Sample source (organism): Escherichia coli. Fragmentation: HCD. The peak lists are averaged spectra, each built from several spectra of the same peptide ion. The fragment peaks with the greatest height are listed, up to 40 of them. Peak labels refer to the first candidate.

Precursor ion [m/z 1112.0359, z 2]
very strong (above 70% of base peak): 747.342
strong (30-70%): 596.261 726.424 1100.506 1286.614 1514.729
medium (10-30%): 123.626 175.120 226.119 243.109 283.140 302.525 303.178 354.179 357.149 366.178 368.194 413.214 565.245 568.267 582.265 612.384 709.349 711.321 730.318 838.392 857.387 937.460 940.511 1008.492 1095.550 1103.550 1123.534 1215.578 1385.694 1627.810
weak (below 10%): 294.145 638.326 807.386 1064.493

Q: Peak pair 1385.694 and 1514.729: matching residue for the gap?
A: The spacing of 129.035 matches glutamate (E), whose residue mass is 129.043.

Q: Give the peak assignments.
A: 175.12 [y1]; 303.18 [y3]; 612.38 [y6]; 726.42 [y7]; 940.51 [y9]; 1215.58 [y11]; 1286.61 [y12]; 1385.69 [y13]; 1514.73 [y14]; 1627.81 [y15]; 596.26 [b5]; 709.35 [b6]; 838.39 [b7]; 937.46 [b8]; 1008.49 [b9]; 568.27 [a5]

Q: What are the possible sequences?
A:
1. LANC[Carbamidomethyl]HIEVAC[Carbamidomethyl]DVDNPLVGAR: confident